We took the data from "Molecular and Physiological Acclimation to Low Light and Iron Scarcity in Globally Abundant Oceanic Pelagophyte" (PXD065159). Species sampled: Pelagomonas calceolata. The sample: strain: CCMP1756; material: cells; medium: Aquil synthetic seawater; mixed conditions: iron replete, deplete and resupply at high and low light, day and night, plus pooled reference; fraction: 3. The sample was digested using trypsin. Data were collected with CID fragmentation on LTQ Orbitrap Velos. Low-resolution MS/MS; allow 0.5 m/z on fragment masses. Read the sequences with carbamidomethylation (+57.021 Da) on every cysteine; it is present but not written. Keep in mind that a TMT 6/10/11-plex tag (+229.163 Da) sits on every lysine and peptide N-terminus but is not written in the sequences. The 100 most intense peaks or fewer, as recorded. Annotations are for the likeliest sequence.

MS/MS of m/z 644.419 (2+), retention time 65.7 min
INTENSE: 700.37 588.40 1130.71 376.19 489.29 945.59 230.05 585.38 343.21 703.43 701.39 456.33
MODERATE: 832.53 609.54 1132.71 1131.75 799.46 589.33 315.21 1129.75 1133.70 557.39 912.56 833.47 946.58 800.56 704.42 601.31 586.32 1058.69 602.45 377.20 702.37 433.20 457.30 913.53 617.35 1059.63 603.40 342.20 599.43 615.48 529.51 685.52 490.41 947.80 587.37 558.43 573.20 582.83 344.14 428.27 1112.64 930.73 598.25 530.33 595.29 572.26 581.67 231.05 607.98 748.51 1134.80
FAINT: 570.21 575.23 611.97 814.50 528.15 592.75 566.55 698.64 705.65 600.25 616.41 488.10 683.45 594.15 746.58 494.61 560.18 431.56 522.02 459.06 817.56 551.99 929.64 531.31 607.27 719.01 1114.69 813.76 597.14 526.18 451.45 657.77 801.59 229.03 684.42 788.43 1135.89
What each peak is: 376.19 y1 +K, 489.29 y2 +L, 588.40 y3 +V, 703.43 y4 +D, 832.53 y5 +E, 945.59 y6 +L, 343.21 b1 +L, 456.33 b2 +L, 585.38 b3 +E, 700.37 b4 +D, 799.46 b5 +V, 912.56 b6 +L, 685.52 y4-H2O, 814.50 y5-H2O, 315.21 a1, 428.27 a2, 557.39 a3, 377.20 y1 isotope, 457.30 b2 isotope, 490.41 y2 isotope, 586.32 b3 isotope, 589.33 y3 isotope, 701.39 b4 isotope, 704.42 y4 isotope, 800.56 b5 isotope, 833.47 y5 isotope, 913.53 b6 isotope, 946.58 y6 isotope
Possible sequences:
- LLEDVLK (0.99)
Elemental formula: C54[13C]8H108N10[15N]2O16 | Share of listed intensity explained: 57% | Bonds covered: 6 of 6 | Protein match: Uncharacterized protein (PCAL00307_LOCUS21300, A0A7S4A725) | Residues: 26-32 | Organism: Pelagomonas calceolata | Measured neutral mass: 1286.823 Da | Stretches of unproven order: none